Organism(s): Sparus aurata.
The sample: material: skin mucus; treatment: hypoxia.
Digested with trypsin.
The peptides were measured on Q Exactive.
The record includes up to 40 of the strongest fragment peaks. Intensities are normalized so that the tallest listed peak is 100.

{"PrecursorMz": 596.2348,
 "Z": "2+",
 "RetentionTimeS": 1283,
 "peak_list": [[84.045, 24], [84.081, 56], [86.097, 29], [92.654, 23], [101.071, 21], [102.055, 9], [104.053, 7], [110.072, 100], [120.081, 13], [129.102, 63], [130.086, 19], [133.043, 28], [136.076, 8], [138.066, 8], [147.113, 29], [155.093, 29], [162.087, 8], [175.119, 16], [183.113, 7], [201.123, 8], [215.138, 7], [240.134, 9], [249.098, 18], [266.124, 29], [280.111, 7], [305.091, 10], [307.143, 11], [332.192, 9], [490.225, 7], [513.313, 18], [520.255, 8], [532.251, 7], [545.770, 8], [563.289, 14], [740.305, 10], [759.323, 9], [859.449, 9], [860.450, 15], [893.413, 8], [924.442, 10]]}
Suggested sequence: SGC[Carbamidomethyl]FTC[Carbamidomethyl]ATC[Carbamidomethyl]K
Assignment confidence: probable, 90%
PTMs: carbamidomethylation on C3, carbamidomethylation on C6 and carbamidomethylation on C9; Calculated monoisotopic mass: 1190.4519 Da; Share of listed intensity explained: 33%; Bonds covered: 4 of 9; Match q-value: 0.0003; Source protein: Cysteine and glycine-rich protein 1 (CSRP1, A0A671WEY6); Residues: 141-150; Neutral mass: 1190.455 Da
Identified fragments:
* 147.113 = y1
* 307.143 = y2
* 740.305 = y6
* 305.091 = b3
* 129.102 = y1-18
* 130.086 = y1-17
* 84.081 = imm K-17
* 120.081 = imm F
* 133.043 = imm C(cam)